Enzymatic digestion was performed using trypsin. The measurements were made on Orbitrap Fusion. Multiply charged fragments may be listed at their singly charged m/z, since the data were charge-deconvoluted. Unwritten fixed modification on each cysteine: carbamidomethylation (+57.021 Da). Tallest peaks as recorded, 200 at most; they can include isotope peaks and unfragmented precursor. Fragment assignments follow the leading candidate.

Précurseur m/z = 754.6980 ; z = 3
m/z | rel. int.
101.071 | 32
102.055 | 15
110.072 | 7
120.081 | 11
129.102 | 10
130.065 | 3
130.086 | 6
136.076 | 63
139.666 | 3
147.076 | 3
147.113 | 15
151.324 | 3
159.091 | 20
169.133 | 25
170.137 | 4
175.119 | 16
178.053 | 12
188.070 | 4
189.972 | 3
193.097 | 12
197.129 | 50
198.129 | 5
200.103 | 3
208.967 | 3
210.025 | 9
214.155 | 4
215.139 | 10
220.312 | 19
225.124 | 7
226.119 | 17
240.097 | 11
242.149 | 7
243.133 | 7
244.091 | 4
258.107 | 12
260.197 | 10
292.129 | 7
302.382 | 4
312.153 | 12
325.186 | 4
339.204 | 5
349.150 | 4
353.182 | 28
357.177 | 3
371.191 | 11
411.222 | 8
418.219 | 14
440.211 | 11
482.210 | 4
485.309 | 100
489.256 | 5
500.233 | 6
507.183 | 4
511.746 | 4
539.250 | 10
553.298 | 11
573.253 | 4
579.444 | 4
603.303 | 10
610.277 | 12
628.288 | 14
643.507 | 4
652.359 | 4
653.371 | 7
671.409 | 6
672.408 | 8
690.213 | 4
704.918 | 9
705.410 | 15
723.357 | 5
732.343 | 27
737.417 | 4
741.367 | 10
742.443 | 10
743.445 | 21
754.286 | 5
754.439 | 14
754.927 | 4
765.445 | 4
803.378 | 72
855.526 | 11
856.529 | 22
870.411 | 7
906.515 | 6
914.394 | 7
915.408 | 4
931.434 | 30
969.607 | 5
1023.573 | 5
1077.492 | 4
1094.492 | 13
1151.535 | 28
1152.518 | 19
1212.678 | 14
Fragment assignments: 175.12 is y1 +R, 418.22 is y3 +GW, 489.26 is y4 +A, 603.30 is y5 +N, 732.34 is y6 +E, 803.38 is y7 +A, 931.43 is y8 +Q, 1094.49 is y9 +Y, 1151.54 is y10 +G, 243.13 is b2 +EL, 371.19 is b3 +Q, 628.29 is b6 +ADA, 741.37 is b7 +L, 870.41 is b8 +E, 914.39 is y8-NH3, 1077.49 is y9-NH3, 225.12 is b2-H2O, 353.18 is b3-H2O, 539.25 is b5-H2O, 610.28 is b6-H2O, 723.36 is b7-H2O, 102.06 is a1, 215.14 is a2, 258.11 is ADA internal, 349.15 is GYQ internal, 101.07 is imm Q, 136.08 is imm Y, 159.09 is imm W
Sequence: ELQADALEQLGYQAENAGWR [99%]
Mods: none | Precursor error: +0.4 ppm | Bond coverage: 14 of 19 | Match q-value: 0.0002 | Stretches of unproven order: E1-L2, A4-A6, Q9-L10, G18-W19